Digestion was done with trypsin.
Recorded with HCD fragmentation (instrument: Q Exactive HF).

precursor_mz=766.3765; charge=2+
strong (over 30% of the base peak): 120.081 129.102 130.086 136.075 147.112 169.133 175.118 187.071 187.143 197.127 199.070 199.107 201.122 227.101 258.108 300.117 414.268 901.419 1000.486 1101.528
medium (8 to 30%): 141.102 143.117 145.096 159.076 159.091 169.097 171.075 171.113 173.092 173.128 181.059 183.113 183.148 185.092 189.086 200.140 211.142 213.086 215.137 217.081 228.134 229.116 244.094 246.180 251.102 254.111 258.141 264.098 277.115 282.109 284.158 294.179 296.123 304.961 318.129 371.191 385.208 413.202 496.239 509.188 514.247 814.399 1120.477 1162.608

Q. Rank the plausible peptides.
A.
* ESTITVSYEEFVK (99%)

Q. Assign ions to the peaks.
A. 120.081 -> immonium F, 129.102 -> y1-H2O, 130.086 -> y1-NH3, 136.075 -> immonium Y, 147.112 -> y1, 189.086 -> a2, 199.070 -> b2-H2O, 217.081 -> b2, 246.180 -> y2, 300.117 -> b3-H2O, 318.129 -> b3, 413.202 -> b4-H2O, 509.188 -> int SYEE, 514.247 -> b5-H2O, 814.399 -> y6, 901.419 -> y7, 1000.486 -> y8, 1101.528 -> y9

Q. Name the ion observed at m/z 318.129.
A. The peak at m/z 318.129 belongs to b3, i.e. the first 3 residues (EST), charge 1+.

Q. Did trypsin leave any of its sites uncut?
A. Missed cleavages: none.

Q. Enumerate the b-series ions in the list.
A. b2 and b3.